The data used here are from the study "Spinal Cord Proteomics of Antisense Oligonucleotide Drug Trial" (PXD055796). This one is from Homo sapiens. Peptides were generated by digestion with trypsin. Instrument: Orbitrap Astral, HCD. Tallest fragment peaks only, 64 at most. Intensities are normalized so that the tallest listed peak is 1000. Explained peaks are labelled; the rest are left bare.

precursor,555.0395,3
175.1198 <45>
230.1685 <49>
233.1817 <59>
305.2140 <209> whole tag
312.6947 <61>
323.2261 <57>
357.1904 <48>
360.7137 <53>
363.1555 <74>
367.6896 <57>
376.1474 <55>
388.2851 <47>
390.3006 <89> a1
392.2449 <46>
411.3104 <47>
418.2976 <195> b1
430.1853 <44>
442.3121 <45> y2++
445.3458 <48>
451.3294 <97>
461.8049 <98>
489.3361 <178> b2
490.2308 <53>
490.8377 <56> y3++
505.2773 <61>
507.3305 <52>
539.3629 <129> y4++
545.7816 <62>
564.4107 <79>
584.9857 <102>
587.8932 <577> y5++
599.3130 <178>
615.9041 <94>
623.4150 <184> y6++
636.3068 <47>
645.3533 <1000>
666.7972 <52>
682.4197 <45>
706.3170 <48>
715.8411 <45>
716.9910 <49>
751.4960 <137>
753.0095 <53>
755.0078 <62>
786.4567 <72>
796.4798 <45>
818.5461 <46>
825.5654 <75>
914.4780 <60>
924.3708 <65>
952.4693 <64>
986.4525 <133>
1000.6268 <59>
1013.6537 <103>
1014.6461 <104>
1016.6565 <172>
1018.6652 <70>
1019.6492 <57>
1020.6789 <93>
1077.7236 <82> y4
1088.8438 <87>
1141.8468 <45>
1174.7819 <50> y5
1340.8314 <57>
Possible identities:
* [TMTpro]-LAPPPK[TMTpro]K[TMTpro] - confident, 98%
Mods: a TMTpro tag on the N-terminus, a TMTpro tag on K6 and a TMTpro tag on K7; Matched intensity: 28%; Source protein: Astrocytic phosphoprotein PEA-15 (PEA15, Q15121); Protein positions: 123-129; Order taken from the database: none